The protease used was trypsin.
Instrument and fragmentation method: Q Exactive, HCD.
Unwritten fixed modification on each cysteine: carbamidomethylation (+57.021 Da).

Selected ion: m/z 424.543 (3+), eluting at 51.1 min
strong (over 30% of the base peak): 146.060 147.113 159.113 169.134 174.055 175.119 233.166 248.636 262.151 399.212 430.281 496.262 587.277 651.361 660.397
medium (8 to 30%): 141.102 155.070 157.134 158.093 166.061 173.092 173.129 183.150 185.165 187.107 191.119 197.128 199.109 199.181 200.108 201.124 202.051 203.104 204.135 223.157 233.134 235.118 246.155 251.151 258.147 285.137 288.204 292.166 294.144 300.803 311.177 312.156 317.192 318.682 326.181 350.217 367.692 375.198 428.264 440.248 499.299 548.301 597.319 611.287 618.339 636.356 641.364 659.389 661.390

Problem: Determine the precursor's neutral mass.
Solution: 1270.607 Da, found by subtracting 1.00728 from the m/z and multiplying the difference by 3.

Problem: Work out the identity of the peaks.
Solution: 175.119: y1 +R; 262.151: y2 +S; 399.212: y3 +H; 200.108: y3^2; 496.262: y4 +P; 248.636: y4^2; 611.287: y5 +D; 174.055: b1 +[+42.0106]-M; 158.093: y1-NH3; 312.156: internal-PVD; 440.248: internal-KPVD

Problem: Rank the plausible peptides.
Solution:
#1 [+42.0106]-MYKPVDPHSR [confident]

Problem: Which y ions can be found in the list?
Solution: y1, y2, y3, y4 and y5.

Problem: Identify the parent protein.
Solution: Double-stranded RNA-binding protein Staufen homolog 1 (Stau1, Q66HP4), residues 66 to 75.

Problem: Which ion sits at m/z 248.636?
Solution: Identity of m/z 248.636: y4^2 - the last 4 residues (PHSR), charge 2+.

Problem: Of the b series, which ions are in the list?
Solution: b1.